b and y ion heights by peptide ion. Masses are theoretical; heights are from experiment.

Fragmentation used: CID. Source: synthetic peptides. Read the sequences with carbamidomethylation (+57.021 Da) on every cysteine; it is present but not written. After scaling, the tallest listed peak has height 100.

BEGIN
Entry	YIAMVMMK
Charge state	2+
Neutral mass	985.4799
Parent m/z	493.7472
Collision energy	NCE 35
#m/z, Relative intensity [%], assignment
147.113, 1, y1
277.155, 27, b2
278.153, 4, y2
348.192, 3, b3
355.674, 1, y6++
409.194, 2, y3
412.216, 1, y7++
479.232, 2, b4
508.262, 3, y4
578.301, 1, b5
639.303, 6, y5
709.341, 2, b6
710.340, 100, y6
823.424, 1, y7
840.382, 2, b7
END

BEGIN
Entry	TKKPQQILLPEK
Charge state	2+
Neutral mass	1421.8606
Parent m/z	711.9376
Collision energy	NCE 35
#m/z, Relative intensity [%], assignment
230.150, 9, b2
276.155, 2, y2
356.211, 1, b6++
358.245, 6, b3
373.208, 38, y3
455.298, 1, b4
469.295, 2, b8++
486.292, 12, y4
525.837, 4, b9++
533.319, 3, y9++
574.364, 2, b10++
583.356, 3, b5
597.366, 78, y10++
599.376, 6, y5
638.885, 7, b11++
661.414, 3, y11++
712.460, 1, y6
824.499, 5, b7
840.519, 3, y7
937.583, 11, b8
968.578, 2, y8
1050.667, 56, b9
1065.630, 100, y9
1147.720, 1, b10
1193.725, 13, y10
1276.762, 3, b11
END

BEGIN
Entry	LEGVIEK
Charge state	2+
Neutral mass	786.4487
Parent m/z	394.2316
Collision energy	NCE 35
#m/z, Relative intensity [%], assignment
147.113, 2, y1
243.134, 37, b2
273.168, 1, y5++
276.155, 2, y2
300.155, 2, b3
337.690, 1, y6++
389.239, 2, y3
399.224, 1, b4
488.308, 1, y4
512.308, 1, b5
545.329, 100, y5
641.350, 1, b6
674.372, 15, y6
END

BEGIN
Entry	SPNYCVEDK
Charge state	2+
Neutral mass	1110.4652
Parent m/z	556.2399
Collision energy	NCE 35
#m/z, Relative intensity [%], assignment
185.092, 13, b2
262.140, 33, y2
299.135, 6, b3
391.182, 17, y3
407.176, 5, y6++
462.198, 20, b4
464.197, 36, y7++
490.251, 17, y4
512.724, 100, y8++
622.229, 6, b5
650.281, 84, y5
721.297, 10, b6
813.345, 69, y6
850.340, 28, b7
927.388, 63, y7
965.367, 14, b8
1024.440, 2, y8
END

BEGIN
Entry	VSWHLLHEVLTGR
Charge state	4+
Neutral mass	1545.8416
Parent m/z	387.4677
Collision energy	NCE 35
#m/z, Relative intensity [%], assignment
167.098, 1, y3++
175.119, 1, y1
187.108, 4, b2
223.640, 2, y4++
232.140, 3, y2
255.627, 1, b4++
273.174, 1, y5++
308.847, 1, y8+++
312.169, 1, b5++
333.188, 9, y3
334.843, 3, b8+++
337.695, 1, y6++
346.542, 1, y9+++
367.866, 8, b9+++
392.228, 1, y10+++
405.561, 1, b10+++
406.225, 1, y7++
437.240, 3, b7++
439.243, 1, b11+++
446.272, 9, y4
454.254, 29, y11+++
458.251, 1, b12+++
462.767, 2, y8++
483.265, 100, y12+++
501.761, 11, b8++
510.246, 1, b4
519.309, 3, y9++
545.341, 1, y5
551.296, 11, b9++
587.838, 3, y10++
607.838, 2, b10++
623.330, 1, b5
658.362, 1, b11++
674.383, 1, y6
736.414, 1, b6
873.473, 1, b7
1002.516, 1, b8
1101.584, 1, b9
END

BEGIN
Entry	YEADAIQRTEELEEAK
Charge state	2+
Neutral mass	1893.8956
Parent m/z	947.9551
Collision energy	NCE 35
#m/z, Relative intensity [%], assignment
293.113, 3, b2
347.193, 7, y3
364.150, 1, b3
474.233, 1, b8++
476.235, 7, y4
479.177, 4, b4
524.757, 1, b9++
550.214, 2, b5
589.278, 16, b10++
589.319, 16, y5
616.810, 2, y10++
653.799, 6, b11++
663.298, 4, b6
673.352, 4, y11++
708.870, 100, y12++
710.341, 5, b12++
718.362, 14, y6
766.384, 6, y13++
774.862, 4, b13++
791.357, 1, b7
801.902, 61, y14++
839.384, 8, b14++
847.404, 4, y7
866.423, 6, y15++
874.902, 4, b15++
948.452, 1, y8
1048.506, 3, b9
1104.553, 8, y9
1177.548, 18, b10
1232.612, 8, y10
1306.591, 34, b11
1345.696, 4, y11
1416.733, 4, y12
1419.675, 23, b12
1531.760, 3, y13
1548.718, 23, b13
1602.797, 1, y14
1677.760, 34, b14
1731.840, 1, y15
1748.797, 14, b15
END

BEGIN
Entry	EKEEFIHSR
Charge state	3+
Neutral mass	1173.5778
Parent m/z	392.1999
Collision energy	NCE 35
#m/z, Relative intensity [%], assignment
131.579, 1, y2++
175.119, 13, y1
194.097, 1, b3++
200.109, 51, y3++
256.651, 14, y4++
258.145, 4, b2
262.151, 41, y2
330.185, 66, y5++
332.153, 2, b5++
388.695, 1, b6++
394.706, 8, y6++
399.210, 82, y3
459.227, 100, y7++
500.740, 6, b8++
512.294, 11, y4
516.230, 7, b4
523.275, 7, y8++
659.362, 4, y5
663.298, 5, b5
776.383, 1, b6
917.448, 1, y7
END

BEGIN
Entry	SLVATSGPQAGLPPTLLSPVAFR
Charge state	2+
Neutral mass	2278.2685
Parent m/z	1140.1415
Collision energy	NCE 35
#m/z, Relative intensity [%], assignment
322.187, 1, y2
371.229, 1, b4
393.224, 1, y3
472.277, 1, b5
492.293, 1, y4
559.309, 1, b6
589.346, 5, y5
599.353, 1, y11++
616.330, 1, b7
676.378, 10, y6
684.406, 1, y13++
713.383, 1, b8
789.462, 3, y7
832.480, 2, y16++
841.441, 1, b9
860.991, 2, y17++
902.546, 3, y8
904.507, 1, y18++
912.479, 5, b10
955.031, 2, y19++
969.500, 2, b11
990.549, 2, y20++
1003.594, 1, y9
1040.083, 1, y21++
1082.584, 29, b12
1096.625, 1, y22++
1100.646, 2, y10
1179.637, 2, b13
1197.699, 100, y11
1276.690, 1, b14
1310.783, 4, y12
1367.805, 18, y13
1377.737, 1, b15
1438.842, 4, y14
1490.821, 1, b16
1566.900, 1, y15
1603.905, 8, b17
1663.953, 6, y16
1690.937, 4, b18
1720.974, 3, y17
1808.006, 3, y18
1887.059, 3, b20
1909.054, 1, y19
1958.096, 2, b21
1980.091, 1, y20
END

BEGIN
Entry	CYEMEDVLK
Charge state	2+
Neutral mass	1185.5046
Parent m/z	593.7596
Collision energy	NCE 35
#m/z, Relative intensity [%], assignment
260.197, 5, y2
302.171, 3, y5++
324.101, 23, b2
359.265, 8, y3
432.213, 1, y7++
453.144, 29, b3
474.292, 12, y4
513.744, 5, y8++
603.335, 19, y5
713.227, 4, b5
734.375, 50, y6
828.254, 5, b6
863.418, 100, y7
927.322, 4, b7
1026.481, 4, y8
1040.406, 7, b8
END

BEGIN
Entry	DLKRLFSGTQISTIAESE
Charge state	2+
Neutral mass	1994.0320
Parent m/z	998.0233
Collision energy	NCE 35
#m/z, Relative intensity [%], assignment
357.213, 2, b3
364.135, 1, y3
435.172, 6, y4
513.314, 9, b4
548.256, 8, y5
573.817, 5, b10++
626.398, 13, b5
630.359, 7, b11++
649.304, 9, y6
673.875, 6, b12++
724.399, 19, b13++
736.336, 17, y7
773.467, 49, b6
780.941, 43, b14++
816.459, 41, b15++
819.920, 2, y15++
849.420, 13, y8
860.499, 14, b7
880.981, 100, b16++
883.968, 21, y16++
917.520, 13, b8
924.497, 53, b17++
940.510, 95, y17++
977.479, 6, y9
1018.568, 12, b9
1078.526, 1, y10
1135.548, 5, y11
1146.627, 37, b10
1222.580, 8, y12
1259.711, 99, b11
1346.743, 22, b12
1369.648, 4, y13
1447.790, 13, b13
1482.732, 2, y14
1560.874, 24, b14
1631.911, 5, b15
1638.833, 6, y15
1760.954, 1, b16
1766.928, 1, y16
1847.986, 1, b17
1880.012, 1, y17
END

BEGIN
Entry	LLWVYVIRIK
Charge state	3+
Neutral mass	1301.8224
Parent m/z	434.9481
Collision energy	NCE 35
#m/z, Relative intensity [%], assignment
147.113, 1, y1
227.175, 15, b2
260.197, 1, y2
396.261, 4, y6++
413.255, 6, b3
416.298, 3, y3
445.795, 4, y7++
512.323, 1, b4
522.324, 2, b8++
529.382, 4, y4
538.834, 100, y8++
595.376, 10, y9++
628.450, 1, y5
675.386, 1, b5
791.514, 1, y6
1076.661, 1, y8
END

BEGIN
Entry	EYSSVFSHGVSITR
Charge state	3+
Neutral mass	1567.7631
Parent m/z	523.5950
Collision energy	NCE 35
#m/z, Relative intensity [%], assignment
175.119, 1, y1
195.129, 1, y3++
238.645, 2, y4++
276.167, 2, y2
288.179, 1, y5++
293.113, 1, b2
316.690, 1, y6++
380.145, 1, b3
385.219, 3, y7++
389.251, 2, y3
428.735, 19, y8++
467.177, 1, b4
469.206, 1, b8++
476.283, 18, y4
497.717, 1, b9++
502.270, 100, y9++
547.251, 1, b10++
551.804, 19, y10++
566.246, 1, b5
575.351, 1, y5
590.767, 1, b11++
595.320, 13, y11++
632.373, 1, y6
638.836, 11, y12++
647.309, 1, b12++
697.833, 1, b13++
713.314, 1, b6
720.367, 1, y13++
769.432, 1, y7
800.346, 1, b7
856.464, 1, y8
937.405, 1, b8
994.427, 1, b9
1003.532, 1, y9
1093.495, 1, b10
END

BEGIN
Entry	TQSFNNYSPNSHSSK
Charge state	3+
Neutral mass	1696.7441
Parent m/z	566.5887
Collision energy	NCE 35
#m/z, Relative intensity [%], assignment
230.114, 8, b2
234.145, 1, y2
273.138, 1, y5++
317.146, 1, b3
321.177, 1, y3
378.685, 4, y7++
422.201, 3, y8++
458.236, 1, y4
503.733, 1, y9++
545.268, 2, y5
560.755, 16, y10++
578.257, 1, b5
617.776, 3, y11++
659.311, 1, y6
689.295, 1, b12++
691.310, 10, y12++
692.300, 4, b6
732.811, 1, b13++
734.826, 100, y13++
756.363, 8, y7
776.327, 1, b14++
798.856, 1, y14++
843.396, 5, y8
855.363, 1, b7
942.395, 1, b8
1006.459, 1, y9
1120.502, 1, y10
END

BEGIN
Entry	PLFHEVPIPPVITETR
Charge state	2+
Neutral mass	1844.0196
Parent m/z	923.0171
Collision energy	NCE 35
#m/z, Relative intensity [%], assignment
276.167, 1, y2
358.213, 1, b3
405.209, 1, y3
467.263, 1, b8++
495.271, 4, b4
506.257, 1, y4
513.303, 3, y9++
564.316, 1, b10++
611.364, 1, y11++
619.341, 2, y5
624.314, 19, b5
670.392, 1, b12++
718.409, 1, y6
720.916, 1, b13++
723.382, 61, b6
744.414, 6, y13++
785.437, 2, b14++
815.462, 2, y7
817.949, 4, y14++
820.435, 1, b7
874.491, 1, y15++
912.515, 16, y8
933.519, 8, b8
1025.599, 2, y9
1030.572, 1, b9
1122.652, 100, y10
1127.625, 1, b10
1221.720, 18, y11
1226.693, 1, b11
1339.777, 2, b12
1350.763, 7, y12
1440.825, 1, b13
1487.822, 1, y13
1569.868, 1, b14
1634.890, 1, y14
1670.915, 1, b15
END